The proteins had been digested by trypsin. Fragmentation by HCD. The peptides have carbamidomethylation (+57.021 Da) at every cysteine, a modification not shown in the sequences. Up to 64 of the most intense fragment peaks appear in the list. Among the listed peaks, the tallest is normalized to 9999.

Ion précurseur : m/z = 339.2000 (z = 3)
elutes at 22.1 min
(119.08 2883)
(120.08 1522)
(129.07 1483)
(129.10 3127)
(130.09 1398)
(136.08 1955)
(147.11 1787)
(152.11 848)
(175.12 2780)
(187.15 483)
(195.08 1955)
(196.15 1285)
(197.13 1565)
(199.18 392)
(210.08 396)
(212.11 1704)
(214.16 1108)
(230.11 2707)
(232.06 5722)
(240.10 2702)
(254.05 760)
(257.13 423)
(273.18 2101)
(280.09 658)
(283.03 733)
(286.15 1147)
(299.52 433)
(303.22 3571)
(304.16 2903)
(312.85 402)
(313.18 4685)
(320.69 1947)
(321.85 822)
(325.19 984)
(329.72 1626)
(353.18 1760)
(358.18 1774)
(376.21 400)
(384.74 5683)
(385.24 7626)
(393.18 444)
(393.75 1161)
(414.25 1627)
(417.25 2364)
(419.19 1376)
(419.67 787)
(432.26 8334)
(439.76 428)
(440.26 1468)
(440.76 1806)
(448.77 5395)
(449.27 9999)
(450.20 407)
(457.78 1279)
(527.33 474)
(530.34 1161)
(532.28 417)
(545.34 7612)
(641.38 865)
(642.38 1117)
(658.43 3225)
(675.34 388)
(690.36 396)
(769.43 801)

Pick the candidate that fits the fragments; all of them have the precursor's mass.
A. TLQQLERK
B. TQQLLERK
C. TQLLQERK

Candidate B. Match counts for b and y ions: 7 for A, 12 for B and 7 for C.

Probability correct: 90%
Peak assignments: {"y7-NH3++": 449.27, "y3": 432.26, "y6-NH3++": 385.24, "y4": 545.34, "y6-H2O++": 384.74, "y7-H2O++": 448.77, "y2": 303.22, "y5": 658.43, "y1-H2O": 129.10, "b2": 230.11, "y4++": 273.18, "y1": 147.11, "b3": 358.18, "b2-H2O": 212.11, "y3-H2O": 414.25, "y5++": 329.72, "y1-NH3": 130.09, "y7++": 457.78, "y6++": 393.75, "int(ER)": 286.15, "y2++": 152.11, "y4-H2O": 527.33, "int(QQ)": 257.13}